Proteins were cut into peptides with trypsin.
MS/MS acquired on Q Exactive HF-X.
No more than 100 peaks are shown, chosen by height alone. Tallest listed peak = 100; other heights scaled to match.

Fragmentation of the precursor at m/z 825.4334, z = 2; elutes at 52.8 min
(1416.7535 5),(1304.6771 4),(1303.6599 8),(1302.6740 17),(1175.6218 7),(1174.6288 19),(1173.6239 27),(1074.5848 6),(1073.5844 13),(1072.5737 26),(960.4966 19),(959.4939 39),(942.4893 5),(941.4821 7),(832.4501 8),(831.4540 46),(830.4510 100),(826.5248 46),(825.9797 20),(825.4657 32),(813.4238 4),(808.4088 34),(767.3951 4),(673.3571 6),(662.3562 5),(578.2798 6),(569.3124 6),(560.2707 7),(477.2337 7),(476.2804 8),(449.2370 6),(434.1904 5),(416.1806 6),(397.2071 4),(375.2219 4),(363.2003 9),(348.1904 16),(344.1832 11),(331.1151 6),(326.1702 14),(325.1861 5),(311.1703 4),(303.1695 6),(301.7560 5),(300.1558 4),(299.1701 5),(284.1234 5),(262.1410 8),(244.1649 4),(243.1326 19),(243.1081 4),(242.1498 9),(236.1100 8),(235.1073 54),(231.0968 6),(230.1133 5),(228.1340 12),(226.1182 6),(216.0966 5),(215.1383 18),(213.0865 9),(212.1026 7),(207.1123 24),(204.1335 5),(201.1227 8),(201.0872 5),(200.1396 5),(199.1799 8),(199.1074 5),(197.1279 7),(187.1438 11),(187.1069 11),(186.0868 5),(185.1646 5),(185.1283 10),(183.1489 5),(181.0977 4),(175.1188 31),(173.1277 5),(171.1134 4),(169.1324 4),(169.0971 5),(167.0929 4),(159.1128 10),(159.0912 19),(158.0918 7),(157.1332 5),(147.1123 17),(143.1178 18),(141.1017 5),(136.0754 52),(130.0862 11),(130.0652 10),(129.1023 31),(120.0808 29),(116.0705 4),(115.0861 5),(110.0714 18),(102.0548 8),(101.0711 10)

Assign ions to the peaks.
102.0548 (E immonium), 136.0754 (Y immonium), 141.1017 (internal PA-CO), 157.1332 (internal AL-CO), 158.0918 (y1-NH3), 159.0912 (W immonium), 169.0971 (internal PA), 175.1188 (y1), 185.1283 (internal AL), 187.1438 (internal TL-CO), 197.1279 (internal TL-H2O), 207.1123 (a2), 213.0865 (internal Q(deam)T-H2O), 215.1383 (internal TL), 231.0968 (internal Q(deam)T), 235.1073 (b2), 236.1100 (b2 M+1), 243.1326 (internal LQ(deam)), 326.1702 (internal LQ(deam)T-H2O), 344.1832 (internal LQ(deam)T), 348.1904 (b3), 363.2003 (y3), 449.2370 (a4), 476.2804 (y4), 477.2337 (b4), 560.2707 (b5-H2O), 578.2798 (b5), 662.3562 (y5), 673.3571 (b6-H2O), 813.4238 (y7-NH3), 830.4510 (y7), 831.4540 (y7 M+1), 832.4501 (y7 M+2), 941.4821 (y8-H2O), 942.4893 (y8-H2O M+1), 959.4939 (y8), 960.4966 (y8 M+1), 1072.5737 (y9), 1073.5844 (y9 M+1), 1074.5848 (y9 M+2), 1173.6239 (y10), 1174.6288 (y10 M+1), 1175.6218 (y10 M+2), 1302.6740 (y11)

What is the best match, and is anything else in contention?
YALQ(deam)TLEPAWITSR (confidence 0.99)

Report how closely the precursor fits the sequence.
Referenced to the computed m/z of 825.4303, the error is +3.7 ppm.